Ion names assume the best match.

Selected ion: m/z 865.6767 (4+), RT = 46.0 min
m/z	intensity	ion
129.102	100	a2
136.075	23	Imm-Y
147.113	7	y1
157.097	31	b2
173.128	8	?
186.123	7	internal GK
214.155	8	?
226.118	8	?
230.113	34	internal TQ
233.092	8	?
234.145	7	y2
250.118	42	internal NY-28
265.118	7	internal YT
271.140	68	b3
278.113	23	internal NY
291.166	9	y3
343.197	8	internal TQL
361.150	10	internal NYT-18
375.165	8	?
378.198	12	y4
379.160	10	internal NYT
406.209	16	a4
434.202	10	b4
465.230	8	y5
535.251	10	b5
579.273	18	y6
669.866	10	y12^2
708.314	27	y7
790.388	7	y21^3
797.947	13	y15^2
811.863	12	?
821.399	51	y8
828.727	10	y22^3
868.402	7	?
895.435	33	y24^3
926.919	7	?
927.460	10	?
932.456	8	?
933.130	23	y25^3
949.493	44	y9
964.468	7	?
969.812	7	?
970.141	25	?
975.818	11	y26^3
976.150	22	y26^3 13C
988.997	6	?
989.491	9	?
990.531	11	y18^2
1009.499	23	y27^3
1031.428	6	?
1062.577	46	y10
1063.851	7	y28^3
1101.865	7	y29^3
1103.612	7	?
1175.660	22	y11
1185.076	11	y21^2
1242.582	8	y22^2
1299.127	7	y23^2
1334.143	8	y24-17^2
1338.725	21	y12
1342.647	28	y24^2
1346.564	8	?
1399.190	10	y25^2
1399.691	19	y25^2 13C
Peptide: GVNYTQLSIDNC(cam)DRNDAGKYILKLENSSGSK
Confidence in the match: 99%
Modified residues: carbamidomethylation on C12 | Elemental formula: C145H235N43O53S | Error: +1.2 ppm | Explained intensity: 86% | Measured neutral mass: 3458.678 Da | Order taken from the database: G1-V2, N11-D13, R14-D16, A17-K19

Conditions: Derived from Homo sapiens. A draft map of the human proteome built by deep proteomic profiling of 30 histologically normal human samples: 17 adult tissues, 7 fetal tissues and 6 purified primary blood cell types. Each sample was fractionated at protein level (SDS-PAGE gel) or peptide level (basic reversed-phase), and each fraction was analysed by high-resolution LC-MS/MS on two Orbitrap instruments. Digestion protease: trypsin. Precursor fragmentation: HCD.